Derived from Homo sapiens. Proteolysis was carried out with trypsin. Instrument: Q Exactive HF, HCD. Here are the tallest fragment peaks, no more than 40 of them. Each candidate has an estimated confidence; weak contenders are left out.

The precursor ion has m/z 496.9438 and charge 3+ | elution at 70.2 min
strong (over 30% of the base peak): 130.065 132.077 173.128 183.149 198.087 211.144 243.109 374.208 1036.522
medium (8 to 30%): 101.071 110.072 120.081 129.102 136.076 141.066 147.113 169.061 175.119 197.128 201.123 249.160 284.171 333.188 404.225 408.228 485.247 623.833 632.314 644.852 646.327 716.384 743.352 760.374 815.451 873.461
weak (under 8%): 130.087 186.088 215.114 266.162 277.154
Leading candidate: TVTSATIVYH[+57.0215]LAR (long shot, 35%)
Observed mass: 1487.810 Da
Annotation:
173.128 a2
136.076 Y immonium
815.451 y6
644.852 y11^2
201.123 b2
175.119 y1
110.072 H immonium
716.384 y5
408.228 y6^2